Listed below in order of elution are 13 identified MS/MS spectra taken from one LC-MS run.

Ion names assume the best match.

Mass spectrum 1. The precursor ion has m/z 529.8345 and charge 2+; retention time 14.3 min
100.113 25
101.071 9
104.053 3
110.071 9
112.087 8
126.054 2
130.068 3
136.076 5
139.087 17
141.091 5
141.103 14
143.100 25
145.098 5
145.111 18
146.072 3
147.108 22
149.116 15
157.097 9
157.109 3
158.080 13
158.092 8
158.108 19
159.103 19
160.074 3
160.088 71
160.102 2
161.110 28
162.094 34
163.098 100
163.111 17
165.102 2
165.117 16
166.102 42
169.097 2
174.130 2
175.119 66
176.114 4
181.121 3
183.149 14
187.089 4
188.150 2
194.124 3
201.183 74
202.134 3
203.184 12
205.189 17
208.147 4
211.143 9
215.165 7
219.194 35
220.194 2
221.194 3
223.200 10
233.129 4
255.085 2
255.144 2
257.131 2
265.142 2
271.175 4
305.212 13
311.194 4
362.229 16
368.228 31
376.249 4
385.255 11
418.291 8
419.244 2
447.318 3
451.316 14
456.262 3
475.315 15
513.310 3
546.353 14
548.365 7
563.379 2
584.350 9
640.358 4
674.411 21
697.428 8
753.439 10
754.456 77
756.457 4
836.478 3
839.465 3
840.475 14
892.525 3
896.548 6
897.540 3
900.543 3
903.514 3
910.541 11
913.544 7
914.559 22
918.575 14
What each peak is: y1 (175.119); y3 (385.255); y4 (513.310); y5 (584.350); y6 (697.428); b1 (362.229); b2 (475.315); b3 (546.353); b4 (674.411); y1-H2O (157.109); y1-NH3 (158.092); y2-NH3 (271.175); y3-NH3 (368.228); a2 (447.318); immonium Q (101.071); immonium R-NH3 (112.087); cleaved tag (305.212)
Matches:
1. [iTRAQ8plex]-GLAQPIR [confident]
Theoretical neutral mass: 1057.6551 Da

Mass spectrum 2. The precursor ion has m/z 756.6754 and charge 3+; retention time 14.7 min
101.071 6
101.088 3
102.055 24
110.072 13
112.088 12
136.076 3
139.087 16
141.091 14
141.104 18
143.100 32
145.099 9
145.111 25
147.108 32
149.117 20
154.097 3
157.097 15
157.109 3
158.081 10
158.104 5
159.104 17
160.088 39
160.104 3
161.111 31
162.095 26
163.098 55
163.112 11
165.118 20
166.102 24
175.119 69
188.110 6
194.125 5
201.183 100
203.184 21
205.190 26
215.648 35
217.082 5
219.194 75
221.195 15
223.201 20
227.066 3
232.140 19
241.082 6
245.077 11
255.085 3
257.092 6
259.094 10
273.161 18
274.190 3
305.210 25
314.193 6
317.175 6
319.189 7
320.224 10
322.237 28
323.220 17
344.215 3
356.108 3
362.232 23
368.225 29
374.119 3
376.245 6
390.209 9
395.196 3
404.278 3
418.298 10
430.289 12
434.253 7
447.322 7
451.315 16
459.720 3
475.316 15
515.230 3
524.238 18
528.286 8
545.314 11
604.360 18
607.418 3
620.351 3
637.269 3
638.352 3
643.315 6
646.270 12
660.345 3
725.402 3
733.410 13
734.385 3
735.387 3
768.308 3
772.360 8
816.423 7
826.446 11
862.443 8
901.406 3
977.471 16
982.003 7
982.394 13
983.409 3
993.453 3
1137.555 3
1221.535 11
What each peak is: y1 (175.119); y3 (430.289); y3^2 (215.648); y4 (545.314); y4^2 (273.161); y5 (660.345); y6^2 (395.196); y7^2 (459.720); y8^2 (524.238); y10^2 (646.270); y12^2 (768.308); b1 (362.232); b2 (475.316); b3 (604.360); b4 (733.410); b5 (862.443); b6 (977.471); b8 (1221.535); y1-H2O (157.109); y2-NH3 (314.193); y4-NH3 (528.286); y5-NH3 (643.315); y6-NH3 (772.360); y7-NH3 (901.406); y8-H2O^2 (515.230); y10-H2O^2 (637.269); a2 (447.322); EED-H2O internal (356.108); EED internal (374.119); immonium E (102.055); immonium R-NH3 (112.088); cleaved tag (305.210)
Matches:
1. [iTRAQ8plex]-GLEEEDEDEEEDDVRR [confident]
Theoretical neutral mass: 2266.9980 Da

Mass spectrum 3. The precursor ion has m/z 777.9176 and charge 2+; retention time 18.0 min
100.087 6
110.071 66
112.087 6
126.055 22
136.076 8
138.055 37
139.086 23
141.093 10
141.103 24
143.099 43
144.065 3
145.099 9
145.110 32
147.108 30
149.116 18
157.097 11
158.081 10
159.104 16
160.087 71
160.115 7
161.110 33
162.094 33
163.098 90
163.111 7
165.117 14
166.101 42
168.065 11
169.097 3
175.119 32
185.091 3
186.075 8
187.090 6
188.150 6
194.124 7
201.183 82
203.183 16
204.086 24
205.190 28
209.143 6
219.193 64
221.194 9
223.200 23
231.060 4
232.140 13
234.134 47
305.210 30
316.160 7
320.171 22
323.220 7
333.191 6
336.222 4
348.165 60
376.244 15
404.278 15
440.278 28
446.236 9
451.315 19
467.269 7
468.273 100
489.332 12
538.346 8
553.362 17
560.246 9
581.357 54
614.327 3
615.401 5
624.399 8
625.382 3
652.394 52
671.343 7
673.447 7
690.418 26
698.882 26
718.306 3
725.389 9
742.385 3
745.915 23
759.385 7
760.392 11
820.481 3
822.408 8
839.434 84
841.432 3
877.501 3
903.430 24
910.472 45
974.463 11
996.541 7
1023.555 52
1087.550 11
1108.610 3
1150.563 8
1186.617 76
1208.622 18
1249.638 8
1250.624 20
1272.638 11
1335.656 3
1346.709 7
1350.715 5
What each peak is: y1 (175.119); y9 (903.430); y10 (974.463); y11 (1087.550); b1 (468.273); b2 (581.357); b3 (652.394); b5 (820.481); b6 (877.501); y7-CH4SO (671.343); y8-CH4SO (742.385); y9-CH4SO (839.434); y10-CH4SO (910.472); y11-CH4SO (1023.555); a1 (440.278); a2 (553.362); a3 (624.399); parent-CH4SO^2 (745.915); immonium R-NH3 (112.087); immonium Y (136.076); cleaved tag (305.210)
Matches:
1. [iTRAQ8plex]-YLAPAGPTGTM[Oxidation]R [confident]
Theoretical neutral mass: 1553.8179 Da

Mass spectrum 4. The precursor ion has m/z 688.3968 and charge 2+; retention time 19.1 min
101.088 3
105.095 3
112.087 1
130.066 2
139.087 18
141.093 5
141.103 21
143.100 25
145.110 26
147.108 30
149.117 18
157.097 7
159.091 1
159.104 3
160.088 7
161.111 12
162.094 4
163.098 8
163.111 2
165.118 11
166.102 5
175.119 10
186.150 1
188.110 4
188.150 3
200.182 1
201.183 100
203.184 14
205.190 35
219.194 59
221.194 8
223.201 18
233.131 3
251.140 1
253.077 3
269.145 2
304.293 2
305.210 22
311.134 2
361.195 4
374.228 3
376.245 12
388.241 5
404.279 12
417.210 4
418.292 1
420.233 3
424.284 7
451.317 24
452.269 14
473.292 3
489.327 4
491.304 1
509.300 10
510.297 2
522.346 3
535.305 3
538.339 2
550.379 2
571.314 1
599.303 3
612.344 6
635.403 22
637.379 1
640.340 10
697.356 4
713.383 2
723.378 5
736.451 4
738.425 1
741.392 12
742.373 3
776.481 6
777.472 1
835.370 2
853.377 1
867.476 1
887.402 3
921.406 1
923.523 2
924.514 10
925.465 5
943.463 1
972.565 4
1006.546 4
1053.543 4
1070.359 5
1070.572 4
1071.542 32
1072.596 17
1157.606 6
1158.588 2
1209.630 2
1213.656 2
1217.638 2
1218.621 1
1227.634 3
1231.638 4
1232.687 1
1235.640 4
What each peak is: y1 (451.317); y3 (635.403); y4 (736.451); y5 (867.476); y6 (924.514); b2 (509.300); b3 (640.340); b4 (741.392); b6 (925.465); b4-H2O (723.378); a1 (424.284); a3 (612.344); cleaved tag (305.210)
Matches:
1. [iTRAQ8plex]-FGMTPSK[iTRAQ8plex] [probable]
Theoretical neutral mass: 1374.7791 Da

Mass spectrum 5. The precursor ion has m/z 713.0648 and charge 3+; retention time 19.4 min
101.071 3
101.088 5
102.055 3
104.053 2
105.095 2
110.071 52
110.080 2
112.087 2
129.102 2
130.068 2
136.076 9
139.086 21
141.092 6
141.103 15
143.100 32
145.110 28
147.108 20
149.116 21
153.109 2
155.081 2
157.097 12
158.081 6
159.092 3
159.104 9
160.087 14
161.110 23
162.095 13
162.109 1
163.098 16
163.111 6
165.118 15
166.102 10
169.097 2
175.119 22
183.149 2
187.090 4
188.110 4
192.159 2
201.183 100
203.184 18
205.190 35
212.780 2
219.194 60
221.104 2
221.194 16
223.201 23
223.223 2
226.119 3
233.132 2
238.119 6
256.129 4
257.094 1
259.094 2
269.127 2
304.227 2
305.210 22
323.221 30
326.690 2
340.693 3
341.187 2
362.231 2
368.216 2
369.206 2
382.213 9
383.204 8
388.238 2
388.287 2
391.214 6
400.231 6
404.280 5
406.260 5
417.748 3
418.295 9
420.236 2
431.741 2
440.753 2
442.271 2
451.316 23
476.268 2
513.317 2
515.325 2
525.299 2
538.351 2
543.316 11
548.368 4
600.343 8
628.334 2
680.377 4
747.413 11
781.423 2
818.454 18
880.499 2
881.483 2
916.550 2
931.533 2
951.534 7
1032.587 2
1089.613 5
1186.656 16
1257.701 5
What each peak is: y1 (175.119); y3 (400.231); y4 (513.317); y5 (600.343); y6 (747.413); y7 (818.454); y8 (931.533); y9 (1032.587); y10 (1089.613); y11 (1186.656); y12 (1257.701); b1 (406.260); b2 (543.316); b3 (680.377); b3^2 (340.693); b4 (781.423); b4^2 (391.214); b5 (880.499); b5^2 (440.753); b6 (951.534); b6^2 (476.268); y3-NH3 (383.204); b2-H2O (525.299); b4-H2O^2 (382.213); b5-H2O^2 (431.741); a2 (515.325); APG internal (226.119); PGT-H2O internal (238.119); PGT internal (256.129); immonium Q (101.071); immonium H (110.071); immonium R-NH3 (112.087); cleaved tag (305.210)
Matches:
1. [iTRAQ8plex]-THHTVAPGTIAFSLPQR [confident]
Theoretical neutral mass: 2136.1747 Da

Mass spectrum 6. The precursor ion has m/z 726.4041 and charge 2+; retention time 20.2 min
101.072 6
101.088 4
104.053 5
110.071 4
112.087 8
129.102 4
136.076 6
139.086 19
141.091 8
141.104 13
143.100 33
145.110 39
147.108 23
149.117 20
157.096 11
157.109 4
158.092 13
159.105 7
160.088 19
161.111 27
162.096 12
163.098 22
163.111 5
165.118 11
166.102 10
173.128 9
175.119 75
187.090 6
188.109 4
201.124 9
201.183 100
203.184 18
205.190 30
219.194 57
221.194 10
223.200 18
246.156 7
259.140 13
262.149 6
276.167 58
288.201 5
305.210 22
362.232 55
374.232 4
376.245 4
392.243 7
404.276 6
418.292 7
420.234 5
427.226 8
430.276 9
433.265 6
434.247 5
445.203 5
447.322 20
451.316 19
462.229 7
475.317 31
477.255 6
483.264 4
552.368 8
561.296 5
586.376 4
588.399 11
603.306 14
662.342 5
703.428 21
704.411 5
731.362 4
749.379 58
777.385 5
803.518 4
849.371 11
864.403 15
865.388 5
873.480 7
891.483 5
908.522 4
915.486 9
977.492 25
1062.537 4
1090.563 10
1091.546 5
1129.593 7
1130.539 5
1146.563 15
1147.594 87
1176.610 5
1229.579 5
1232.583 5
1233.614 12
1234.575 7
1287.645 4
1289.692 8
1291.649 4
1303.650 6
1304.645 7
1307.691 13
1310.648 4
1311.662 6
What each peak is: y1 (175.119); y2 (276.167); y4 (462.229); y5 (561.296); y6 (662.342); y7 (749.379); y8 (864.403); y9 (977.492); y10 (1090.563); b1 (362.232); b2 (475.317); b3 (588.399); b4 (703.428); y1-H2O (157.109); y1-NH3 (158.092); y2-NH3 (259.140); y4-NH3 (445.203); y7-H2O (731.362); a2 (447.322); immonium R-NH3 (112.087); cleaved tag (305.210)
Matches:
1. [iTRAQ8plex]-GIIDSTVGETR [confident]
Theoretical neutral mass: 1450.7934 Da

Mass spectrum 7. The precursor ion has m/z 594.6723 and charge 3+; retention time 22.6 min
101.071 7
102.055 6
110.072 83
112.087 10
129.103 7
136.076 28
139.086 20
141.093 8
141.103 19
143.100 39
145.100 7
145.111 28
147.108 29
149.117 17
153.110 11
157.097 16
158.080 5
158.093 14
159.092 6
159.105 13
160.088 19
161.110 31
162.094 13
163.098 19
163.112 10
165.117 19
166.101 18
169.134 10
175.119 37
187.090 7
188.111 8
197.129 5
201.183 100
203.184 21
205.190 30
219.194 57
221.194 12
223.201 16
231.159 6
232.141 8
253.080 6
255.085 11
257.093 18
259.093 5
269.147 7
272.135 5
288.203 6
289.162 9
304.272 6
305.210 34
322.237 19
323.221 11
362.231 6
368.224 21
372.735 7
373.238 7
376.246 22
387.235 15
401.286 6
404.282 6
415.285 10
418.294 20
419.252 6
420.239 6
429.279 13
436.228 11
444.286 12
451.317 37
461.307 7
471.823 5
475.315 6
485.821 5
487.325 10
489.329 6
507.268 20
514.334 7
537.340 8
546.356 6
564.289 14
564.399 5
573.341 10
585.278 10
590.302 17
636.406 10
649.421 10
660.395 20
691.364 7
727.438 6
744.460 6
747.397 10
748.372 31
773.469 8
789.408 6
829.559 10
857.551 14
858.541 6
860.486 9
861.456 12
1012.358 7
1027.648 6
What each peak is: y1 (175.119); y2 (232.141); y3 (289.162); y4 (436.228); y5 (507.268); b1 (461.307); b1^2 (231.159); b4 (744.460); b4^2 (372.735); b5 (857.551); b5^2 (429.279); b6^2 (485.821); b7 (1027.648); b7^2 (514.334); y1-NH3 (158.093); y3-NH3 (272.135); y6-CH4SO (590.302); y8-CH4SO (748.372); y9-CH4SO (861.456); b4-NH3 (727.438); a5 (829.559); parent-CH4SO^3 (573.341); immonium R-NH3 (112.087); cleaved tag (305.210)
Matches:
1. [iTRAQ8plex]-RPVSLLGTM[Oxidation]AFGGR [probable]
Theoretical neutral mass: 1780.9925 Da

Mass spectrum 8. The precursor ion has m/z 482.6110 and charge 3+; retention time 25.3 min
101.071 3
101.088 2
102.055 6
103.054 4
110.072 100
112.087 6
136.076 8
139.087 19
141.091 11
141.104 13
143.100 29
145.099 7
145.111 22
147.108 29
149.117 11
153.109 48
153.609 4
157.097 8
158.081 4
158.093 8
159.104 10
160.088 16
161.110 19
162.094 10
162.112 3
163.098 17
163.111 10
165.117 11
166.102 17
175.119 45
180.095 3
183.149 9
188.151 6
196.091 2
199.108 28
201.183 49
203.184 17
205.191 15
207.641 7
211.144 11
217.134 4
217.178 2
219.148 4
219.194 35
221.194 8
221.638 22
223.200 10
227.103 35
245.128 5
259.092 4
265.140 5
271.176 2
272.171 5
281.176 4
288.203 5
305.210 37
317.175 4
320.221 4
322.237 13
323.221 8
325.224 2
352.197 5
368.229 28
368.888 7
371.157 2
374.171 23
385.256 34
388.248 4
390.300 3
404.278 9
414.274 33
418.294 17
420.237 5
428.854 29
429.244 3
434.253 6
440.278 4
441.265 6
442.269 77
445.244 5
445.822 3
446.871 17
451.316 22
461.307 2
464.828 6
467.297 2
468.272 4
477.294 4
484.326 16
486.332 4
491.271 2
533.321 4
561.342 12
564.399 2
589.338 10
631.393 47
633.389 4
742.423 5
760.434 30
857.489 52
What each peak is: y1 (175.119); y2 (288.203); y3 (385.256); y4 (484.326); y5 (631.393); y6 (760.434); y7 (857.489); y7^2 (429.244); b1 (442.269); b1^2 (221.638); b2 (589.338); y1-NH3 (158.093); y2-NH3 (271.176); y3-NH3 (368.229); y4-NH3 (467.297); y6-H2O (742.423); a1 (414.274); a2 (561.342); FPE internal (374.171); immonium E (102.055); immonium H (110.072); immonium R-NH3 (112.087); cleaved tag (305.210)
Matches:
1. [iTRAQ8plex]-HFPEFVPLR [confident]
Theoretical neutral mass: 1444.8134 Da

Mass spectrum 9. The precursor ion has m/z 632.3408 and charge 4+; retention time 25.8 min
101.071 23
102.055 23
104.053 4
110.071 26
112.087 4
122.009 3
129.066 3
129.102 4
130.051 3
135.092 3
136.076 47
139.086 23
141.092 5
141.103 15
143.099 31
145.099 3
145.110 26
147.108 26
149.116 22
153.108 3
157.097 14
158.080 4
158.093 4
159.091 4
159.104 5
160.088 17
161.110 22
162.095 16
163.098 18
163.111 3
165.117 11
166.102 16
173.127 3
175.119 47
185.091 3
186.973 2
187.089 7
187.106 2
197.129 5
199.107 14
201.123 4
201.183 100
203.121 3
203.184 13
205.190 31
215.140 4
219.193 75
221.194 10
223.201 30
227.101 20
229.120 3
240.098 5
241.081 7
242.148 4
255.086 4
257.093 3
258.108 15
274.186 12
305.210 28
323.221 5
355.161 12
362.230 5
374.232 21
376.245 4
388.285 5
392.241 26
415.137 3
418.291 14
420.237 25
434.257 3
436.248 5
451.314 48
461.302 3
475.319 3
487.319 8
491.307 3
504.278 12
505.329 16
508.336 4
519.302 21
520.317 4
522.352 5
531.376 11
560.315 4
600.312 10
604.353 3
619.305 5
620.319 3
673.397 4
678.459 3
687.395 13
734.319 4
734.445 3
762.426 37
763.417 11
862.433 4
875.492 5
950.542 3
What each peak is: y1 (175.119); y4 (504.278); y5 (619.305); y6 (734.319); b1 (392.241); b2 (505.329); b4 (762.426); y1-NH3 (158.093); b2-H2O (487.319); immonium Q (101.071); immonium E (102.055); immonium R-NH3 (112.087); cleaved tag (305.210)
Matches:
1. [iTRAQ8plex]-SLQEIQELDK[iTRAQ8plex]DDESLR [probable]
Theoretical neutral mass: 2525.3434 Da

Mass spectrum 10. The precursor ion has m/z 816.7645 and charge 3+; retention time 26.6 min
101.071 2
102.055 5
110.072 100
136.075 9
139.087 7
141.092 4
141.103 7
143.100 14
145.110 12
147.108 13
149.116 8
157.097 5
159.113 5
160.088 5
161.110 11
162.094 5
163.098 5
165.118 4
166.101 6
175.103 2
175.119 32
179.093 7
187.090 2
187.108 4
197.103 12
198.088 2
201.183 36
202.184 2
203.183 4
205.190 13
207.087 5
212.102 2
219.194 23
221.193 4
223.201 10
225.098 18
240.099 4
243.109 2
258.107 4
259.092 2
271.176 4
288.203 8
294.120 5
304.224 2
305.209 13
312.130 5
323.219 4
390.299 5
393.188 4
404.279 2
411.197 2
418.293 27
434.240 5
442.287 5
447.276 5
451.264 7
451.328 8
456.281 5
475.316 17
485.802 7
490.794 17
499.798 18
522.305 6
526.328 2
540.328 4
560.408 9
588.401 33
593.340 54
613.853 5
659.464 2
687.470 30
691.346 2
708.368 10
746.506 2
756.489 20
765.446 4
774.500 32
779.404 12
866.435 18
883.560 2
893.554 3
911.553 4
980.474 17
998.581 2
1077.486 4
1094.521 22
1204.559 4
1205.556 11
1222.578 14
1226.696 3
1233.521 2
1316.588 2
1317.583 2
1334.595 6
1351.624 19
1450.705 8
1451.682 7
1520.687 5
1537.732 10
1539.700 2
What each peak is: y1 (175.119); y2 (288.203); y3 (451.264); y4 (522.305); y5 (593.340); y6 (708.368); y7 (779.404); y8 (866.435); y9 (980.474); y10 (1094.521); y11 (1222.578); y12 (1351.624); y13 (1450.705); y14 (1537.732); b1 (418.293); b2 (475.316); b3 (588.401); b4 (687.470); b5 (774.500); b6 (911.553); b6^2 (456.281); b7 (998.581); b7^2 (499.798); b9 (1226.696); b9^2 (613.853); y2-NH3 (271.176); y3-NH3 (434.240); y6-NH3 (691.346); y10-NH3 (1077.486); y11-H2O (1204.559); y11-NH3 (1205.556); y12-NH3 (1334.595); y14-NH3 (1520.687); b5-H2O (756.489); b6-H2O (893.554); b6-H2O^2 (447.276); b7-H2O^2 (490.794); b8-H2O^2 (540.328); a1 (390.299); a3 (560.408); a5 (746.506); a6 (883.560); VS-CO internal (159.113); VS internal (187.108); SH-CO internal (197.103); SH-H2O internal (207.087); SH internal (225.098); EQ-H2O internal (240.099); QN internal (243.109); EQ internal (258.107); SHS-H2O internal (294.120); SHS internal (312.130); VSHS internal (411.197); immonium Q (101.071); immonium E (102.055); immonium H (110.072); immonium Y (136.075); cleaved tag (305.209)
Matches:
1. [iTRAQ8plex]-LGLVSHSVEQNNSADAAYLR [confident]
Theoretical neutral mass: 2447.2712 Da

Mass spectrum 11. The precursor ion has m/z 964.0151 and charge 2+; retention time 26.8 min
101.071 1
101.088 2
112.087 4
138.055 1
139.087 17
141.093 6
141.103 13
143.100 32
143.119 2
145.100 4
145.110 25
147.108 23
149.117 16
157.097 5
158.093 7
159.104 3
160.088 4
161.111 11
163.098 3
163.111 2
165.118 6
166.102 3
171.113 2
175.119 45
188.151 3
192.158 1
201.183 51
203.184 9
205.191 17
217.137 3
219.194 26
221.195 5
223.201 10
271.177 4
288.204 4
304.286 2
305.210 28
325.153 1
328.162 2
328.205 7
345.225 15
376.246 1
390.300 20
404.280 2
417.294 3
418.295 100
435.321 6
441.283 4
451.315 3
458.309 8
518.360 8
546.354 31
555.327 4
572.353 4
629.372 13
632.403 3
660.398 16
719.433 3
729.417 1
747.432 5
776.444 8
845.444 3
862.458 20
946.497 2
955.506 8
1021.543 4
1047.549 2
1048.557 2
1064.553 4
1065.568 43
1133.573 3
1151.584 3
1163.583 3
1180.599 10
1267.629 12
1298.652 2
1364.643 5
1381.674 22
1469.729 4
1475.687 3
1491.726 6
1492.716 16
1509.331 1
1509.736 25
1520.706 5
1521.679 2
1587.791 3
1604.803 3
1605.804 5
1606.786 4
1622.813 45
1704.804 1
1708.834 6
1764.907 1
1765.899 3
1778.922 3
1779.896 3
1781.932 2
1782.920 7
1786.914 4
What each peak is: y1 (175.119); y2 (288.204); y3 (345.225); y4 (458.309); y5 (572.353); y6 (629.372); y7 (776.444); y10 (1065.568); y11 (1180.599); y12 (1267.629); y13 (1381.674); y14 (1509.736); b1 (418.295); b2 (546.354); b3 (660.398); b4 (747.432); b5 (862.458); b7 (1064.553); b8 (1151.584); b9 (1298.652); b11 (1469.729); y1-NH3 (158.093); y2-NH3 (271.177); y4-NH3 (441.283); y5-NH3 (555.327); y10-H2O (1047.549); y11-NH3 (1163.583); y13-NH3 (1364.643); y14-H2O (1491.726); y14-NH3 (1492.716); b4-H2O (729.417); b8-H2O (1133.573); b13-NH3 (1622.813); a1 (390.300); a2 (518.360); a3 (632.403); a4 (719.433); parent-NH3^2 (955.506); IG-CO internal (143.119); IG internal (171.113); immonium Q (101.071); immonium R-NH3 (112.087); cleaved tag (305.210); y10-H2O isotope (1048.557)
Matches:
1. [iTRAQ8plex]-LQNSDTTSFGNIGIR [confident]
Theoretical neutral mass: 1926.0114 Da

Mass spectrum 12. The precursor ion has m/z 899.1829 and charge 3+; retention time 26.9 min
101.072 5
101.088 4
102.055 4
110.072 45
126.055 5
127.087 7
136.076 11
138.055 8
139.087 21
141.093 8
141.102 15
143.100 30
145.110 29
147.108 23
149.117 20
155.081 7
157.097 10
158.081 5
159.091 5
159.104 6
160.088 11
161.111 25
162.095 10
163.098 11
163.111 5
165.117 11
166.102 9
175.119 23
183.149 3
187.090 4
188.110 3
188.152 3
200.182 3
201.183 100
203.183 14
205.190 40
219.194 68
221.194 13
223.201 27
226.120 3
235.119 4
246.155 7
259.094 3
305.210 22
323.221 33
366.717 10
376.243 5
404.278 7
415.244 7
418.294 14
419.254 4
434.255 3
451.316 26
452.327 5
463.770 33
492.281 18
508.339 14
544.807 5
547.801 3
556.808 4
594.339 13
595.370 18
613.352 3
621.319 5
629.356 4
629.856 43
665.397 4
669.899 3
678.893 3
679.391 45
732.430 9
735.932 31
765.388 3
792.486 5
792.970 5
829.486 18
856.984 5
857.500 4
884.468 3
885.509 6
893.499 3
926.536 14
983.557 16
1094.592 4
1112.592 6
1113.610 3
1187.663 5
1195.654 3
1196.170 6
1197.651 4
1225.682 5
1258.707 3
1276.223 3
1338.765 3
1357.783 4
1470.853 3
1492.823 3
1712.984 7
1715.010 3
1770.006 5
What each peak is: y1 (451.316); y2 (508.339); y3 (595.370); y4 (732.430); y4^2 (366.717); y5 (829.486); y5^2 (415.244); y6 (926.536); y6^2 (463.770); y7 (983.557); y7^2 (492.281); y8 (1112.592); y8^2 (556.808); y9 (1225.682); y9^2 (613.352); y10 (1338.765); y10^2 (669.899); b1 (419.254); b3 (621.319); b7^2 (544.807); b8 (1187.663); b8^2 (594.339); b9 (1258.707); b9^2 (629.856); b10 (1357.783); b10^2 (679.391); b11 (1470.853); b11^2 (735.932); b12^2 (792.486); b13 (1712.984); b13^2 (856.984); b14 (1770.006); b14^2 (885.509); b18^2 (1094.592); y8-H2O^2 (547.801); parent-NH3^3 (893.499); immonium E (102.055); immonium H (110.072); cleaved tag (305.210)
Matches:
1. [iTRAQ8plex]-NSDRTPLVAVLLEGPPHSGK[iTRAQ8plex] [confident]
Theoretical neutral mass: 2694.5278 Da

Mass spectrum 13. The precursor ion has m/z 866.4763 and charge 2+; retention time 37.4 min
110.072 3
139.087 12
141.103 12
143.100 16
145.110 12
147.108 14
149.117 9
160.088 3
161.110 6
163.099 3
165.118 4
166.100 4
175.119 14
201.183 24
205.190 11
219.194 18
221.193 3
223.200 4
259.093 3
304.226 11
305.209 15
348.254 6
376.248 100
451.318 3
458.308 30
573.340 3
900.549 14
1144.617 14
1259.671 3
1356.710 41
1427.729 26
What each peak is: y1 (175.119); y4 (458.308); y5 (573.340); y8 (900.549); y10 (1144.617); y11 (1259.671); y12 (1356.710); b1 (376.248); a1 (348.254)
Matches:
1. [iTRAQ8plex]-APDEDTLIDLLGR [confident]
Theoretical neutral mass: 1730.9357 Da

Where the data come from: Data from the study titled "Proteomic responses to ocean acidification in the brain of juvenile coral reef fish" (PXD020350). Sample origin: Acanthochromis polyacanthus. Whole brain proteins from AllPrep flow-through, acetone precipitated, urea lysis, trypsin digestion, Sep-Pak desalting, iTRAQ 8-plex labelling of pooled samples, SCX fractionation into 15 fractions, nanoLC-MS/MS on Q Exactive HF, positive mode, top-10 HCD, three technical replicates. The proteins had been digested by trypsin. The experiment used Q Exactive HF as its mass spectrometer.